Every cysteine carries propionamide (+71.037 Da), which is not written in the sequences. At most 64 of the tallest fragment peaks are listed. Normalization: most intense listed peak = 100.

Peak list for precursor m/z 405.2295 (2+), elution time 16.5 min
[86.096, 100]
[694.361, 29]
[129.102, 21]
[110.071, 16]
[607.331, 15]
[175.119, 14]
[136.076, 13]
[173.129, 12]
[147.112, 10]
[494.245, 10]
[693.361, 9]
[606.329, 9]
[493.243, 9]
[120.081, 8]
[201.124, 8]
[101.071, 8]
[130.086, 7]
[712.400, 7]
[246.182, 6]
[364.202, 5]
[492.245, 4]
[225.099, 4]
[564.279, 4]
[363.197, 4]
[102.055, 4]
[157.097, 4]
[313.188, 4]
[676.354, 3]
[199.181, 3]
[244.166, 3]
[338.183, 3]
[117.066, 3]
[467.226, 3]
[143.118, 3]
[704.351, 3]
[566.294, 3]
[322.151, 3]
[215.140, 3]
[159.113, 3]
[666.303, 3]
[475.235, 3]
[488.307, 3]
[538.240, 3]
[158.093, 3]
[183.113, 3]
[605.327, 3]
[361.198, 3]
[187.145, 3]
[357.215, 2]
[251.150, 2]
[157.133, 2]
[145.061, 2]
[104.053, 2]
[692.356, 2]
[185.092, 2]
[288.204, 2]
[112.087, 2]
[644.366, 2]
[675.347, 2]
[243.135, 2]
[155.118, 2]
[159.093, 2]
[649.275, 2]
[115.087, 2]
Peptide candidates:
  PSHIEVK - 60%
Measured neutral mass: 808.444 Da
Peak assignments: 86.096 = immonium L/I | 102.055 = immonium E | 110.071 = immonium H | 129.102 = y1-H2O+ | 130.086 = y1-NH3+ | 147.112 = y1+ | 157.097 = a2+ | 185.092 = b2+ | 246.182 = y2+ | 313.188 = y5++ | 322.151 = b3+ | 338.183 = internal SHI | 357.215 = y3-H2O+ | 467.226 = internal SHIE | 488.307 = y4+ | 564.279 = b5+ | 712.400 = y6+

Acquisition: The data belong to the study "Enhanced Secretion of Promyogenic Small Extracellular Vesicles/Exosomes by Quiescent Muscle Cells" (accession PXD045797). organism=Mus musculus. Proteolytic enzyme: trypsin. MS2 spectra: HCD, acquired on Orbitrap Exploris 240.